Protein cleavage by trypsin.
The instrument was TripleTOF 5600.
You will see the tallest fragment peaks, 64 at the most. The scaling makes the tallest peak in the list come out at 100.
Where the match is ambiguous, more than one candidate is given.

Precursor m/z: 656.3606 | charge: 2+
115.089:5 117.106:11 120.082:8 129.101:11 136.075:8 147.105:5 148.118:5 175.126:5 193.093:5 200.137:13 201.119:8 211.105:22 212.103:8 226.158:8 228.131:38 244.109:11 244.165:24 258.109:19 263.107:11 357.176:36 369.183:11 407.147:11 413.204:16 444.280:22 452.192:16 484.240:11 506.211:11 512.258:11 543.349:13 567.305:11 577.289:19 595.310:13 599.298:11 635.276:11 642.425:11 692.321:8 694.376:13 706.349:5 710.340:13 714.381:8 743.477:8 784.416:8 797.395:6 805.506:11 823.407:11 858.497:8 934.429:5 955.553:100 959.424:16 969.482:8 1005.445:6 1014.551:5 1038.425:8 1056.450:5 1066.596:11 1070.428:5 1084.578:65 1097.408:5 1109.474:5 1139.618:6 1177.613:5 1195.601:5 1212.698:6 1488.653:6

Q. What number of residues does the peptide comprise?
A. 12 amino acid residues.

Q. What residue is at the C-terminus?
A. The residue is lysine (K).

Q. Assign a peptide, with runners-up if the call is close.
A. VQEPDTVVSLPK
Reliability: secure

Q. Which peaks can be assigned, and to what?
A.
y9: 955.553
y10: 1084.578
b2: 228.131
b3: 357.176
y2: 244.165
b2-NH3: 211.105
y4: 444.280
internal-QE: 258.109
internal-PDTV: 413.204
a2: 200.137
y5: 543.349
y10-H2O: 1066.596
y1-H2O: 129.101
internal-PDTVVS: 599.298
y6: 642.425
y7: 743.477
y8: 858.497
y11-NH3: 1195.601

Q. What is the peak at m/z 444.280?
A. It is y4 at m/z 444.280: the last 4 residues (SLPK), charge 1+.